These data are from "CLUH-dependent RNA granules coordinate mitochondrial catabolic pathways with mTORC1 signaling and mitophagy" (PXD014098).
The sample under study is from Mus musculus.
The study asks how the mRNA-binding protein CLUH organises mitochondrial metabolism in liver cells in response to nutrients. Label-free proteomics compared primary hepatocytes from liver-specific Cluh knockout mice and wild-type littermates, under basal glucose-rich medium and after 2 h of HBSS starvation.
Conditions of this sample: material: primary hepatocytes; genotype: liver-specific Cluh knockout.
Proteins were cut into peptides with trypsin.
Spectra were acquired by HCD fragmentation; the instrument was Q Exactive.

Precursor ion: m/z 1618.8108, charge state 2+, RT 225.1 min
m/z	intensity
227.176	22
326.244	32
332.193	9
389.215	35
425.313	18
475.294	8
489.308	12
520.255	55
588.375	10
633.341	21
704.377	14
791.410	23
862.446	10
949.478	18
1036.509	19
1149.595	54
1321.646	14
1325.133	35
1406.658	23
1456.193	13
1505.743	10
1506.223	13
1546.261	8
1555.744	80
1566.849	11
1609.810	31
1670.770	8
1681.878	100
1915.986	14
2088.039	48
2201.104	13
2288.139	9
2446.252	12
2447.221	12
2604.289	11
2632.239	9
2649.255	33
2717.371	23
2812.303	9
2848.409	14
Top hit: LLVVYPWTQRYFDSFGDLSSASAIMGNAK
Est. probability: 99%
Other contenders: nothing close
PTMs: none
Chemical formula: C149H222N36O43S
Monoisotopic mass: 3235.6012 Da
Error: +1.8 ppm
Intensity explained: 93%
Cleavages seen: 17 of 28
Measured neutral mass: 3235.607 Da
Assignments:
227.176	22	b2+
326.244	32	b3+
332.193	9	y3+
389.215	35	y4+
425.313	18	b4+
475.294	8	internal LVVY
489.308	12	?
520.255	55	y5+
588.375	10	b5+
633.341	21	y6+
704.377	14	y7+
791.410	23	y8+
862.446	10	y9+
949.478	18	y10+
1036.509	19	y11+
1149.595	54	y12+
1321.646	14	y14+
1325.133	35	y24++
1406.658	23	y25++
1456.193	13	y26++
1505.743	10	?
1506.223	13	?
1546.261	8	?
1555.744	80	y16+
1566.849	11	b12+
1609.810	31	p-H2O++
1670.770	8	y17+
1681.878	100	b13+
1915.986	14	b15+
2088.039	48	b17+
2201.104	13	b18+
2288.139	9	b19+
2446.252	12	?
2447.221	12	?
2604.289	11	b23+
2632.239	9	y24-NH3+
2649.255	33	y24+
2717.371	23	b24+
2812.303	9	y25+
2848.409	14	b25+